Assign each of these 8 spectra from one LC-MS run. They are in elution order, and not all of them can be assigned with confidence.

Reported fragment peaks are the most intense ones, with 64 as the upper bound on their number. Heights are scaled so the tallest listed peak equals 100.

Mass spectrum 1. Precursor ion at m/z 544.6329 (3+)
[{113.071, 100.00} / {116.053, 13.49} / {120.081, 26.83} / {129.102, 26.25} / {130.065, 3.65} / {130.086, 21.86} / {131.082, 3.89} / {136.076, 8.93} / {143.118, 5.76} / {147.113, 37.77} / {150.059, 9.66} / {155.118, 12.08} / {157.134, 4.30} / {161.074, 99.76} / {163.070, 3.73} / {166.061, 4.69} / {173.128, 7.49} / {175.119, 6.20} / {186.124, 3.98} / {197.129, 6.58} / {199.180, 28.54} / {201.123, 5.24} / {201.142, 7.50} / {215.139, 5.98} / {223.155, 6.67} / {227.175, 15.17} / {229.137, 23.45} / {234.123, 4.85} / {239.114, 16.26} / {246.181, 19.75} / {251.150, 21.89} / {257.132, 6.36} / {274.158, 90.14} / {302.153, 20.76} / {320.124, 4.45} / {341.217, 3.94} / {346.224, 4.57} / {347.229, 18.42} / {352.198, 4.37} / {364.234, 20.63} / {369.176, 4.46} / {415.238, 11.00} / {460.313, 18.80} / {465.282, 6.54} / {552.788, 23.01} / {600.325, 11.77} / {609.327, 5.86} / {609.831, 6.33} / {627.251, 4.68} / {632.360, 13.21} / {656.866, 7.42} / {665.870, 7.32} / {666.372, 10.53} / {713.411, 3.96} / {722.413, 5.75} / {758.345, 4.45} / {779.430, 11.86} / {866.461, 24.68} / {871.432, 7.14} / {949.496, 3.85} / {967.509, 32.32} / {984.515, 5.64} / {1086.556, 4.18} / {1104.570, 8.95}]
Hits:
1. [+57.0215]-MIILHTSFGDITVK, 0.90
Precursor error: +1.0 ppm
Cleavages seen: 12 of 13
From protein: Peptidyl-prolyl cis-trans isomerase (ppiB, B6EH42)
Peaks accounted for: 161.074 a1, 274.158 a2, 147.113 y1, 967.509 y9, 199.180 int II-CO, 120.081 imm. F, 129.102 y1-H2O, 866.461 y8, 552.788 y10++, 251.150 int LH, 130.086 y1-NH3, 302.153 b2, 364.234 int ILH, 246.181 y2, 460.313 y4, 347.229 y3, 239.114 int HT, 227.175 int II, 632.360 y6, 779.430 y7, 600.325 y11-H2O++, 415.238 b3, 666.372 y12++ M+1, 1104.570 y10, 173.128 int TV-CO, 656.866 y12-H2O++, 665.870 y12++, 223.155 int LH-CO, 197.129 int IT-H2O, 465.282 int ILHT, 609.831 y11++ M+1, 215.139 int IT, 609.327 y11++, 722.413 y13++, 201.123 int TV, 320.124 int FGD, 352.198 int LHT, 1086.556 y10-H2O, 713.411 y13-H2O++, 949.496 y9-H2O

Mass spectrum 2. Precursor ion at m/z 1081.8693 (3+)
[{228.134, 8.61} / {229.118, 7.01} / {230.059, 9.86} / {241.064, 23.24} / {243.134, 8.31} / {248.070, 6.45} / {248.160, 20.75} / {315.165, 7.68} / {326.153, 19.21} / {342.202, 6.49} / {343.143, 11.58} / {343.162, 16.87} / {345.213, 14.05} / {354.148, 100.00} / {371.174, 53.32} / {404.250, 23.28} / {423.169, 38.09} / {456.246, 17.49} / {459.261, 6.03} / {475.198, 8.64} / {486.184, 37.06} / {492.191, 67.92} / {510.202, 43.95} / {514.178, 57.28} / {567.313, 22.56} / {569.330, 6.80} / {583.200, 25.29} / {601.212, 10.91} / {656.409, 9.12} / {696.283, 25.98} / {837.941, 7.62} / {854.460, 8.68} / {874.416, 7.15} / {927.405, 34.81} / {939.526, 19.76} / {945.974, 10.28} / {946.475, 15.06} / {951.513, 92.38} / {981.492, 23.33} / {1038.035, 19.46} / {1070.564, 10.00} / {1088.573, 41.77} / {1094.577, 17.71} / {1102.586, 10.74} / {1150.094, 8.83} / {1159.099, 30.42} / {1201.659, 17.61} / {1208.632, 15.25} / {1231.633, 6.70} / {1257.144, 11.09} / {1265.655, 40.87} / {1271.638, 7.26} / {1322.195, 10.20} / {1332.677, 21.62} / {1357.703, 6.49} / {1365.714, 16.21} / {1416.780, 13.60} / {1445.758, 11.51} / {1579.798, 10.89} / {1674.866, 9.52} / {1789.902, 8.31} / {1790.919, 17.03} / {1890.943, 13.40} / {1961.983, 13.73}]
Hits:
1. C[+39.9949]PLC[+57.0215]SINVELLATDEESKIHPSSIYGVTK, 0.75
Peaks accounted for: 354.148 b3, 951.513 y9, 514.178 b4, 371.174 int PLC[+57.0215], 1088.573 y10, 1265.655 y23++, 486.184 a4, 927.405 b8, 1159.099 y21++, 696.283 b6-H2O, 583.200 b5-H2O, 981.492 y18++, 404.250 y4, 241.064 b2, 567.313 y5, 248.160 y2, 1038.035 y19++, 326.153 a3, 1094.577 y20++, 1201.659 y11, 456.246 int INVE, 1790.919 y16 M+1, 343.162 int NVE, 1365.714 y25++, 1208.632 y22++, 946.475 y17++ M+1, 1961.983 y18, 1416.780 y13, 1890.943 y17, 1257.144 y23-NH3++, 601.212 b5, 945.974 y17++, 1322.195 y24++, 1070.564 y10-H2O, 230.059 int C[+57.0215]S-H2O, 1674.866 y15, 1150.094 y21-H2O++, 854.460 y8, 475.198 int C[+57.0215]SIN, 228.134 int IN, 243.134 int EL, 1789.902 y16, 315.165 int SIN, 837.941 y15++, 229.118 int VE, 342.202 int VEL, 248.070 int C[+57.0215]S

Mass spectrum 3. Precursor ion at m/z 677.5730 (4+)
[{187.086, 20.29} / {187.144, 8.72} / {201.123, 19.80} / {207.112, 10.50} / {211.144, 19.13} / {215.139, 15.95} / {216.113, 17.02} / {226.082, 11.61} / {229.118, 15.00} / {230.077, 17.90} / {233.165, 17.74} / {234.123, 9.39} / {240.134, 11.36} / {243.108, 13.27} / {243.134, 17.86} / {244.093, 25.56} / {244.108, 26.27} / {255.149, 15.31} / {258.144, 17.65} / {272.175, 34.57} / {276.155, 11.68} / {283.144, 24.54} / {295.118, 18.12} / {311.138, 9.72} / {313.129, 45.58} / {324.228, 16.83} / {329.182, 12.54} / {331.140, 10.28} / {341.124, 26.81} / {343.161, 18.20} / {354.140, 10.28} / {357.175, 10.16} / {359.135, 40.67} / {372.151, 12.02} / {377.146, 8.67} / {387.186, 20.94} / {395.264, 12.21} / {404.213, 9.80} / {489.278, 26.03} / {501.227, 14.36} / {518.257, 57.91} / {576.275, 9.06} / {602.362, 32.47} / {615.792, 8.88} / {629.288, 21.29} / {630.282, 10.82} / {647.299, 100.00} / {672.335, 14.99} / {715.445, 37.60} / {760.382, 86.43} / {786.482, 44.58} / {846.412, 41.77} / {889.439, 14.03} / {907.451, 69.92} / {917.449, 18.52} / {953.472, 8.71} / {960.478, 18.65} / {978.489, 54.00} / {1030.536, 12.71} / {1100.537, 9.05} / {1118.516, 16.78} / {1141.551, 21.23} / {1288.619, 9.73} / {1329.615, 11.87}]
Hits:
1. N[+0.9840]GWIDNFKADKEFYAFLENQEK, 0.95
Precursor error: +1.0 ppm
Cleavages seen: 10 of 21
From protein: Exported protein (VSAL_I2192, B6EIK7)
Peaks accounted for: 647.299 y5, 760.382 y6, 907.451 y7, 518.257 y4, 978.489 y8, 359.135 b3, 341.124 b3-H2O, 244.108 int GW, 244.093 int EN, 283.144 int FY-CO, 629.288 y5-H2O, 1141.551 y9, 387.186 y3-NH3, 201.123 int ID-CO, 960.478 y8-H2O, 343.161 int IDN, 230.077 int DN, 243.134 int LE, 258.144 y2-H2O, 216.113 int GW-CO, 215.139 int LE-CO, 229.118 int ID, 501.227 y4-NH3, 889.439 y7-H2O, 243.108 int NQ, 372.151 int ENQ, 276.155 y2, 226.082 int EN-H2O, 331.140 a3, 354.140 int ENQ-H2O, 357.175 int LEN, 404.213 y3, 1288.619 y10, 311.138 int FY, 377.146 int DNF

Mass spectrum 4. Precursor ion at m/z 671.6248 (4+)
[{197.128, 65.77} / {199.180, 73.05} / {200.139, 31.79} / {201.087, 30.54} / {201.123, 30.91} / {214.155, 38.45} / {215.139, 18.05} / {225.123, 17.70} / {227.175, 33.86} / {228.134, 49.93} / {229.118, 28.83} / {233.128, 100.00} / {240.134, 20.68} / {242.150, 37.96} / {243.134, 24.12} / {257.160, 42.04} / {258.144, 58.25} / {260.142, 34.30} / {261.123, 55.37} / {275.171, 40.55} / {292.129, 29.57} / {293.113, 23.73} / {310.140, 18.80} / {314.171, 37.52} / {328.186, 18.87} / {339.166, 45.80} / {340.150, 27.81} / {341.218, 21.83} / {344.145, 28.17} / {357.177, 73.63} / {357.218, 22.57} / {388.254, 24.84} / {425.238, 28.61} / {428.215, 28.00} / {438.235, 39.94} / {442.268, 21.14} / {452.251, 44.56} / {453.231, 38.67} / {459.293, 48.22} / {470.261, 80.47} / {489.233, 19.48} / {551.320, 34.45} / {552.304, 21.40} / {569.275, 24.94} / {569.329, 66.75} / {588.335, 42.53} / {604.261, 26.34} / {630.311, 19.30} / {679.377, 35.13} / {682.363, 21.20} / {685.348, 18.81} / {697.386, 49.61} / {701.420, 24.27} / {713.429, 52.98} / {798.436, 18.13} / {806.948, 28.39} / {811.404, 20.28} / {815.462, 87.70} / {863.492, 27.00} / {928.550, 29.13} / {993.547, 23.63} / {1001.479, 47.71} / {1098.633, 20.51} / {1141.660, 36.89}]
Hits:
1. QIDLVQPYIDDLKNVINIEAIQK selected as M+1, 0.99
Cleavages seen: 15 of 22
From protein: Phosphoglucomutase (pgm, B6EHM4)
Peaks accounted for: 233.128 int PY-CO, 815.462 y7, 470.261 b4, 357.177 b3, 569.329 b5, 258.144 y2-NH3, 261.123 int PY, 228.134 int VQ, 697.386 b6, 459.293 y4, 339.166 b3-H2O, 452.251 b4-H2O, 588.335 y5, 257.160 y2-H2O, 275.171 y2, 453.231 b4-NH3, 214.155 a2, 242.150 b2, 314.171 int IEA, 1141.660 y10, 679.377 b6-H2O, 551.320 b5-H2O, 200.139 int VQ-CO, 201.123 int ID-CO, 201.087 int EA, 928.550 y8, 229.118 int ID, 806.948 y14++, 344.145 int IDD, 428.215 int NIEA, 340.150 b3-NH3, 863.492 y15++, 604.261 int PYIDD, 388.254 y3, 701.420 y6, 243.134 int IE, 993.547 y17++, 341.218 int LVQ, 552.304 b5-NH3, 442.268 y4-NH3, 489.233 int PYID, 328.186 int DLV, 798.436 y7-NH3, 215.139 int IE-CO, 225.123 b2-NH3

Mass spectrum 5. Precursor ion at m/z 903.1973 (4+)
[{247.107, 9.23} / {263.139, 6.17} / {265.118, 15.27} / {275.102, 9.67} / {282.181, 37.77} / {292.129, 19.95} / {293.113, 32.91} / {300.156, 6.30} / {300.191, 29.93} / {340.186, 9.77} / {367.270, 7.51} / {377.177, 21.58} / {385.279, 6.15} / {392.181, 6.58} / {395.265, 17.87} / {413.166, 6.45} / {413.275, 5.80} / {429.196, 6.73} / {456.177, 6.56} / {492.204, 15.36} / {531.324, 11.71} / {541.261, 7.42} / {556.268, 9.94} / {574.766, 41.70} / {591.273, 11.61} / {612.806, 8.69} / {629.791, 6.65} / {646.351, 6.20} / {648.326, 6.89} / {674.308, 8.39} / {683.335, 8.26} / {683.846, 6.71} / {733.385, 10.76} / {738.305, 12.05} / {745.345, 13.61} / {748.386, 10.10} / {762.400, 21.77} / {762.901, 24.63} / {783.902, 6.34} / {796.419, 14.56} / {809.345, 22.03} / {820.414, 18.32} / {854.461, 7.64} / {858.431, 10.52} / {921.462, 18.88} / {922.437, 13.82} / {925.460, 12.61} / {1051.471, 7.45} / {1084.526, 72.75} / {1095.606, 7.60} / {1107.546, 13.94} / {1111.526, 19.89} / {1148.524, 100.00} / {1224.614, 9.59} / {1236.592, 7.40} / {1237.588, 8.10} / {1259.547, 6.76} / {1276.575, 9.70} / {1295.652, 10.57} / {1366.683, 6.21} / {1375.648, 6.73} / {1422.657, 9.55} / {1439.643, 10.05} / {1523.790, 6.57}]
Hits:
1. IVSLPDAEKAAIEADLAAVYEYQPELAM[+15.9949]VDSDR selected as M+1, 0.90
Cleavages seen: 15 of 32
From protein: Isocitrate dehydrogenase [NADP] (icd, B6EIM0)
Peaks accounted for: 1148.524 y10, 1084.526 y10-CH4SO, 574.766 y10++, 282.181 b3-H2O, 293.113 int YE, 300.191 b3, 762.901 b15++ M+1, 809.345 y7, 762.400 b15++, 377.177 y3, 292.129 int YQ, 395.265 b4-H2O, 492.204 y4, 265.118 int YE-CO, 922.437 y8, 745.345 y7-CH4SO, 738.305 y6, 591.273 y5, 858.431 y8-CH4SO, 1439.643 y12, 340.186 int PEL, 1276.575 y11, 275.102 int YE-H2O, 674.308 y6-CH4SO, 854.461 b17++, 1095.606 b11, 1051.471 y9, 541.261 int PDAEK, 1259.547 y11-NH3, 1375.648 y12-CH4SO, 429.196 int IEAD, 629.791 y11-H2O++, 392.181 int VYE, 1523.790 b15, 456.177 int YEY, 413.166 int PDAE, 300.156 int ADL, 263.139 int VY, 385.279 a4, 413.275 b4

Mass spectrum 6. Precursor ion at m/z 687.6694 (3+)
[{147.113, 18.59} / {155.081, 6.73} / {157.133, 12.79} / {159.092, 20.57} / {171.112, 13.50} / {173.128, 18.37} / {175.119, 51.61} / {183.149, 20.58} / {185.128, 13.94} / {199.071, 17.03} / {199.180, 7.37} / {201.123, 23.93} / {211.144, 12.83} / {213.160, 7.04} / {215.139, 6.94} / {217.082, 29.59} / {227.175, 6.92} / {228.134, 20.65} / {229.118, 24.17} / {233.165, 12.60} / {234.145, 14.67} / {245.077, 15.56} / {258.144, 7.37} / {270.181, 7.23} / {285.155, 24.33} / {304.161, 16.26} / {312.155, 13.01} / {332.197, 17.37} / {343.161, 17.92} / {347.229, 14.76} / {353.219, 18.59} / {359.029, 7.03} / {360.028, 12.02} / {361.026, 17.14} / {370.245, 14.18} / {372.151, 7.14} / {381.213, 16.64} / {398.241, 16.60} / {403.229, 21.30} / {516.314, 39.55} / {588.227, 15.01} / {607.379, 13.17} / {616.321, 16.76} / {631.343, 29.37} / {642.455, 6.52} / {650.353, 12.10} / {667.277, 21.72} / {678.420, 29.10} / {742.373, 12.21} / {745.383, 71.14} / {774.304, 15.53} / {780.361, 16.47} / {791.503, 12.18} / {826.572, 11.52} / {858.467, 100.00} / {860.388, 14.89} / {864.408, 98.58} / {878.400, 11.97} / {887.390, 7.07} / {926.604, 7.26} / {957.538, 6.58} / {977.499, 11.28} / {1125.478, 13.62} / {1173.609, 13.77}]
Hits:
1. TDNQEWIDTVLNDLVER selected as M+1, 0.99
Cleavages seen: 12 of 16
From protein: Regulatory protein RecX (VSAL_II0944, B6ESK7)
Peaks accounted for: 858.467 y7, 745.383 y6, 175.119 y1, 516.314 y4, 217.082 b2, 631.343 y5, 403.229 y3, 159.092 imm. W, 343.161 int LND, 199.071 b2-H2O, 304.161 y2, 774.304 b6, 588.227 b5, 1173.609 y10, 372.151 int NQE, 887.390 b7, 957.538 y8

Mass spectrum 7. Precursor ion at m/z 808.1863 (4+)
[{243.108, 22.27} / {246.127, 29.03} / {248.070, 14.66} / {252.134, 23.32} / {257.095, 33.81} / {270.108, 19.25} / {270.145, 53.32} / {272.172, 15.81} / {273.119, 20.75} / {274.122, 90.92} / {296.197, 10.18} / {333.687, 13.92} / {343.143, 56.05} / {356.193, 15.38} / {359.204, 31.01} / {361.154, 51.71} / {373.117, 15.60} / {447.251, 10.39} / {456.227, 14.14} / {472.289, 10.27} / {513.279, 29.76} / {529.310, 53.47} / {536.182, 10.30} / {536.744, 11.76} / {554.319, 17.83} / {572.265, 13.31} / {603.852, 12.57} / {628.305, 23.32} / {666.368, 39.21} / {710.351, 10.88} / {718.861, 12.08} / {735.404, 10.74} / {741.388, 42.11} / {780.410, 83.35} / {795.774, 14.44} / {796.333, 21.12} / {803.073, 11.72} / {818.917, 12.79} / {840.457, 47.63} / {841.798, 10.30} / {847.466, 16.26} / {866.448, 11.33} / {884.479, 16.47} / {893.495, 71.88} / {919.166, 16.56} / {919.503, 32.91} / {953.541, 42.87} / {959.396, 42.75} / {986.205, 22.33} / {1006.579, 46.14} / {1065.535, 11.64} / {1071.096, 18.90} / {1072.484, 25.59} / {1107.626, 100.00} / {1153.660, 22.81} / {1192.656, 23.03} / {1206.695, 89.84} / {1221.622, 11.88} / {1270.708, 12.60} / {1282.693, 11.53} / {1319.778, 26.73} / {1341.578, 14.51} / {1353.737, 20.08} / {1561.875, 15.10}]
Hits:
1. LC[+57.0215]SLSQGVSGVTHDLLNQIVTLINHGISPR selected as M+1, 0.99
Cleavages seen: 18 of 29
From protein: tyrosine ammonia-lyase (VSAL_I2097, B6EI44)
Peaks accounted for: 1107.626 y10, 274.122 b2, 1206.695 y11, 780.410 y7, 893.495 y8, 343.143 b3-H2O, 529.310 y5, 361.154 b3, 1006.579 y9, 666.368 y6, 919.503 y26+++ M+1, 359.204 y3, 246.127 a2, 1319.778 y12, 1192.656 y22++, 243.108 int NQ, 273.119 int SQG, 1071.096 y19++, 554.319 y10++, 919.166 y26+++, 847.466 y24+++, 272.172 y2, 356.193 int LNQ, 1561.875 y14, 248.070 int C[+57.0215]S, 456.227 b4-H2O, 333.687 y6++, 1270.708 y24++, 603.852 y11++, 447.251 y8++, 472.289 y4

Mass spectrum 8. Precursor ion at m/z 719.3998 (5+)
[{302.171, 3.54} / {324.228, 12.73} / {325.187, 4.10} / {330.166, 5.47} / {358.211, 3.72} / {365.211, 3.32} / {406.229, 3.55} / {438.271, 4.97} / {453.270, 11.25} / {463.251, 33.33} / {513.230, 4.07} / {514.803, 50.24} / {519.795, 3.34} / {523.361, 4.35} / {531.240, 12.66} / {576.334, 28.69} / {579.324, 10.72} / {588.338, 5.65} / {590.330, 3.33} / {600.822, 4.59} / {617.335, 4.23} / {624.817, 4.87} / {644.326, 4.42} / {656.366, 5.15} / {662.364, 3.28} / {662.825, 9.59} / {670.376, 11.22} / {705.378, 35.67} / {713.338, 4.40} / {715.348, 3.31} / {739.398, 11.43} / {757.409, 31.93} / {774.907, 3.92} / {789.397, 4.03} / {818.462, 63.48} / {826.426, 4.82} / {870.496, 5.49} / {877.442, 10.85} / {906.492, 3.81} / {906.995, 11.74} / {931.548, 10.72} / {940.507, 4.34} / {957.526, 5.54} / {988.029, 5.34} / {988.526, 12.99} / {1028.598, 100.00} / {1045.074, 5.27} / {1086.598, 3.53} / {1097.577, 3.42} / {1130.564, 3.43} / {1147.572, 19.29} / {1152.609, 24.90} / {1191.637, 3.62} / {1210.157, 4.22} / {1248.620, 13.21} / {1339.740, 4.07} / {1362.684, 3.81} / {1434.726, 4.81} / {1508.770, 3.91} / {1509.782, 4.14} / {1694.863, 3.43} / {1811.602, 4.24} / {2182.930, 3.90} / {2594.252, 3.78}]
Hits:
1. IIKGEDTISVTGNVLRDYLTDLFPILELGTSAK selected as M+1, 0.98
Cleavages seen: 16 of 32
From protein: Isocitrate dehydrogenase [NADP] (icd, B6EIM0)
Peaks accounted for: 1028.598 y10, 818.462 y8, 514.803 y10++, 705.378 y7, 463.251 y5, 757.409 b7, 576.334 y6, 1152.609 b21++, 988.526 b18++ M+1, 324.228 int PIL, 906.995 b17++ M+1, 739.398 b7-H2O, 453.270 int PILE, 579.324 b11++, 931.548 y9, 588.338 y11++, 957.526 b9, 870.496 b8, 330.166 int DTI, 988.029 b18++, 656.366 b6, 940.507 b9-NH3, 906.492 b17++, 358.211 int LFP, 406.229 y4, 302.171 int TIS, 519.795 b10-H2O++

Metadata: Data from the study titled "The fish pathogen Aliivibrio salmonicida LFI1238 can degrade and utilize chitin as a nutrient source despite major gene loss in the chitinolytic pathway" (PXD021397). This one is from Aliivibrio salmonicida LFI1238. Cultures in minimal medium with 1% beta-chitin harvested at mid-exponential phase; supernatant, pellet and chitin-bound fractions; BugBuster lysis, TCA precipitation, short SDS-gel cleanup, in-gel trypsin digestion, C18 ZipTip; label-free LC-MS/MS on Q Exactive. Recorded for this sample: strain: LFI1238; medium: minimal medium with 1% beta-chitin as sole carbon source; time: mid-exponential phase. Cleavage enzyme: trypsin. Data were collected with HCD fragmentation on Q Exactive.